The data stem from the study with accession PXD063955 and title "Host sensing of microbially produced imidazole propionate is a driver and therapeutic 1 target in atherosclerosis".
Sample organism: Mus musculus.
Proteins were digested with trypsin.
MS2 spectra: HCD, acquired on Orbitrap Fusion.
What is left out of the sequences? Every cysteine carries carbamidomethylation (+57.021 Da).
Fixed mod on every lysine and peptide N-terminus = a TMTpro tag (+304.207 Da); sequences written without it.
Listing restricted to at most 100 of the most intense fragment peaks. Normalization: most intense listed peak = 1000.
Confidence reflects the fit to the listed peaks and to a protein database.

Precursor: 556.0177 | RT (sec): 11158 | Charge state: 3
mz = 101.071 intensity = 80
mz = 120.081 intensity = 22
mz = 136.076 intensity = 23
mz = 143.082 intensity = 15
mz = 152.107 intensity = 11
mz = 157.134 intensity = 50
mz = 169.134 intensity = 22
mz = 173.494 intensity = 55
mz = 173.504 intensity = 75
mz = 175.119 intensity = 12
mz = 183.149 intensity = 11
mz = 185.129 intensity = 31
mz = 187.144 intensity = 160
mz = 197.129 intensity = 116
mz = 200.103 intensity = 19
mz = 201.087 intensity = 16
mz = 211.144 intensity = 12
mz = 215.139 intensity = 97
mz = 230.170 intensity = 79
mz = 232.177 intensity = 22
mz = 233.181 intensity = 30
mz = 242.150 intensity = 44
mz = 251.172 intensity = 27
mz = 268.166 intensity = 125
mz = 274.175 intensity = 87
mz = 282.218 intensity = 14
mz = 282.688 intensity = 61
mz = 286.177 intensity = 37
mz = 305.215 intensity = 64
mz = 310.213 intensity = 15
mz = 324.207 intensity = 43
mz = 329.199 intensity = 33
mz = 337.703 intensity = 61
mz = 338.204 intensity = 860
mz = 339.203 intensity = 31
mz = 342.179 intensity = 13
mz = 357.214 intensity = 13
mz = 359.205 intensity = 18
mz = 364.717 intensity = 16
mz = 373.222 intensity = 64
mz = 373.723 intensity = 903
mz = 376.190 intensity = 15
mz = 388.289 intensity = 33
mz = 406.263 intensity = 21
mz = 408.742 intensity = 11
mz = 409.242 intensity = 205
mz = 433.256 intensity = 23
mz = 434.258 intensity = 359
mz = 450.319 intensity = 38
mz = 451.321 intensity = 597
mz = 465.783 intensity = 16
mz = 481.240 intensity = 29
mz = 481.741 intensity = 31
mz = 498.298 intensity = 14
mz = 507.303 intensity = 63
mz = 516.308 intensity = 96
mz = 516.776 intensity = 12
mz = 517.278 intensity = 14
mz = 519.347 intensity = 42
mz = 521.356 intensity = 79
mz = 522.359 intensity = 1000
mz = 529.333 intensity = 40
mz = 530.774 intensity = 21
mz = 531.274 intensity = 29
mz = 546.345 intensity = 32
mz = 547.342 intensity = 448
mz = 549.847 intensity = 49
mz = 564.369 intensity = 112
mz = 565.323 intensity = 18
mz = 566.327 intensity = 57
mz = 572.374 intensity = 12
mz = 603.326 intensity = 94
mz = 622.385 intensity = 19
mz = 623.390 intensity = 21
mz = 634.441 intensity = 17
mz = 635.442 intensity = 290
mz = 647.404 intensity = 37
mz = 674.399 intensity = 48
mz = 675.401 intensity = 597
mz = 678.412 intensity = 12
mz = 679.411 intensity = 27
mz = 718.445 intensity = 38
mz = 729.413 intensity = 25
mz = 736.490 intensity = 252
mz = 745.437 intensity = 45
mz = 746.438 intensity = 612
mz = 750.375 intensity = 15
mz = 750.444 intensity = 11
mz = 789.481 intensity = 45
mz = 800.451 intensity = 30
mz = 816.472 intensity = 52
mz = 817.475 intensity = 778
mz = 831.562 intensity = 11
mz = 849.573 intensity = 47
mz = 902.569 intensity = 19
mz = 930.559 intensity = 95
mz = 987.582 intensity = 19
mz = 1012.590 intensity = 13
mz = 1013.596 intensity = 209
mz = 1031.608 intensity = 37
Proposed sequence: EIQAALTLAK
Probability: 99%
Modifications: only the fixed ones
Chemical formula: C63[13C]14H134N14[15N]4O21
Monoisotopic mass: 1665.0322 Da
Precursor mass error: -0.6 ppm
Cleavages seen: 9 of 9
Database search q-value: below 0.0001
Protein: 3-hydroxyacyl-CoA dehydrogenase type-2 (Hsd17b10, O08756)
Protein's organism: Mus musculus
Order not fixed by the main ion series: none
Fragment matches:
mz,ion
451.321,y1
522.359,y2
635.442,y3
736.490,y4
849.573,y5
434.258,b1
547.342,b2
675.401,b3
746.438,b4
817.475,b5
930.559,b6
1031.608,b7
831.562,y5-H2O
529.333,b2-H2O
729.413,b4-NH3
800.451,b5-NH3
1013.596,b7-H2O
406.263,a1
519.347,a2
647.404,a3
718.445,a4
789.481,a5
902.569,a6
143.082,int(AA)
157.134,int(AL-CO)
185.129,int(AL)
187.144,int(LT-CO)
197.129,int(LT-H2O)
200.103,int(QA)
215.139,int(LT)
242.150,int(IQ)
268.166,int(ALT-H2O)
286.177,int(ALT)
357.214,int(AALT)
101.071,Imm-Q
305.215,cleaved tag